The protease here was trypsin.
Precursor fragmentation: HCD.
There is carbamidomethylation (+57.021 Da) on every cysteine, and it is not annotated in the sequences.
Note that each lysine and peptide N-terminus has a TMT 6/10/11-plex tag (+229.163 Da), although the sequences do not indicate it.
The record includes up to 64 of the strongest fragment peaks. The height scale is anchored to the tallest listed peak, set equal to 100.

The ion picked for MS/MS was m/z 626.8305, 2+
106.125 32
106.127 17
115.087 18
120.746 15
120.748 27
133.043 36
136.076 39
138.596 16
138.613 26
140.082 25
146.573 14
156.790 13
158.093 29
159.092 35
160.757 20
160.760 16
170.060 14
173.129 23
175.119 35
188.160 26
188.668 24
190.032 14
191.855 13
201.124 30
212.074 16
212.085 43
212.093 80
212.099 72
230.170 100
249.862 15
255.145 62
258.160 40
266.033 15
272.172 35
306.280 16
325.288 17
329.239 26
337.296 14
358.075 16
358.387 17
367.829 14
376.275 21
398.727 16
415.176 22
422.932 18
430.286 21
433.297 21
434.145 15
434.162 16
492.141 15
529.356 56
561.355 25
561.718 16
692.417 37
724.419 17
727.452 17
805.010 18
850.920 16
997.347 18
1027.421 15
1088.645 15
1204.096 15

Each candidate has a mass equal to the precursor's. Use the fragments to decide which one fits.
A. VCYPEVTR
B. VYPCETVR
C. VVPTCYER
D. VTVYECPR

D fits best. Matched b and y ion counts: 2 for A, 2 for B, 2 for C and 6 for D.

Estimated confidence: very high, 98%
Marked peaks: whole tag 230.170, y(2)-NH3 255.145, b(3) 529.356, imm Y 136.076, b(4) 692.417, imm C(cam) 133.043, y(1) 175.119, y(2) 272.172, y(1)-NH3 158.093, b(1) 329.239, y(3)-NH3 415.176, b(2) 430.286